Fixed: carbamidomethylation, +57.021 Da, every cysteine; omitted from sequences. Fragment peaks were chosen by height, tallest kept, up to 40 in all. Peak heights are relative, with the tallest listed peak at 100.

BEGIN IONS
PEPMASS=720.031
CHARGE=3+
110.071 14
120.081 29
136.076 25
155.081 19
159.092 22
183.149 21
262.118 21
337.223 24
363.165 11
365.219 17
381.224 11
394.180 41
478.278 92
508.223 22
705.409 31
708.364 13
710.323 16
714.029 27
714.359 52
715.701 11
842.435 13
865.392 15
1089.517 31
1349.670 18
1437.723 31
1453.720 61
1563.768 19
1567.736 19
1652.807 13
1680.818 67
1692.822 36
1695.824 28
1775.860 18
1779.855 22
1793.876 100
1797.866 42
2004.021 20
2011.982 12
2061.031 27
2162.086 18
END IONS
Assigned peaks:
381.22: y3
478.28: y4
705.41: y7
1089.52: y10
1349.67: y12
1692.82: y15
1793.88: y16
2004.02: y18
2061.03: y19
155.08: b2
365.22: b4
708.36: b7
1567.74: b15
1680.82: b16
2011.98: b19
1775.86: y16-H2O
337.22: a4
714.03: precursor-H2O 3+
714.36: precursor-NH3 3+
508.22: internal FLCS
110.07: immonium H
120.08: immonium F
Suggested sequence: PGPITNQTFLCSHGGIPPHK
P(correct): 99%
PTMs: only the fixed ones; Molecular formula: C96H148N28O27S; Calculated mass: 2157.0789 Da; Explained intensity: 62%; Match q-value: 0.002; From protein: Ubiquitin carboxyl-terminal hydrolase 20 (USP20, Q9Y2K6); Order not shown by the fragments: P3-I4, N6-Q7, F9-L10, C11-H13, P18-H19

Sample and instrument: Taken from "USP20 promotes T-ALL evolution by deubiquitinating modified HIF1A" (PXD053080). Sample organism: Homo sapiens. Experimental condition: material: cell lysate immunoprecipitate; genotype: USP20-Flag overexpression; treatment: anti-Flag (USP20-Flag) pull-down. Protein cleavage by trypsin. Data were collected on Orbitrap Exploris 480. Fragment peaks have been charge-reduced to 1+ wherever their charge could be determined.